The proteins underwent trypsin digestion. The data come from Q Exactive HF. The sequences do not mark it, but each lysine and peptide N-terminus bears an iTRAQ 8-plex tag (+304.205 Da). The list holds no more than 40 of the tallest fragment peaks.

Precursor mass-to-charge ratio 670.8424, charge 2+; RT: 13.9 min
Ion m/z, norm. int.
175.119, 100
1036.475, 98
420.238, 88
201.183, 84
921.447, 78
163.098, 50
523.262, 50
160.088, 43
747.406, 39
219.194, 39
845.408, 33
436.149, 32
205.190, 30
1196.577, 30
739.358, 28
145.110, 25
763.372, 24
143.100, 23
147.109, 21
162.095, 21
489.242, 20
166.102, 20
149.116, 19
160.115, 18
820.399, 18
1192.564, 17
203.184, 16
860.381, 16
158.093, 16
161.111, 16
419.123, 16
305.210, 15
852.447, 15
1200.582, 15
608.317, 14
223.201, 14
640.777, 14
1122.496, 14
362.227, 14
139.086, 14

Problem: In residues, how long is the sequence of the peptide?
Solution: A total of 9 residues.

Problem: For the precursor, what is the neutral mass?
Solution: Using (m/z − 1.00728) × 2, the mass is 1339.670 Da.

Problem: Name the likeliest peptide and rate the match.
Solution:
  DTSMIGQER	99%

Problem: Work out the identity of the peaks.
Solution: [(175.119, "y1"), (489.242, "y4"), (820.399, "y7"), (921.447, "y8"), (420.238, "b1"), (608.317, "b3"), (739.358, "b4"), (852.447, "b5"), (158.093, "y1-NH3")]

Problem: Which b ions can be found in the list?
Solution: b1, b3, b4 and b5.

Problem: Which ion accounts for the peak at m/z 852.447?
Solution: m/z 852.447, ion b5, the first 5 residues (DTSMI), charge 1+.

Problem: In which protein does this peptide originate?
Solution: Spectrin beta chain (A0A3Q1ELG8), residues 1745 to 1753 (not unique: other genes encoding it, 1).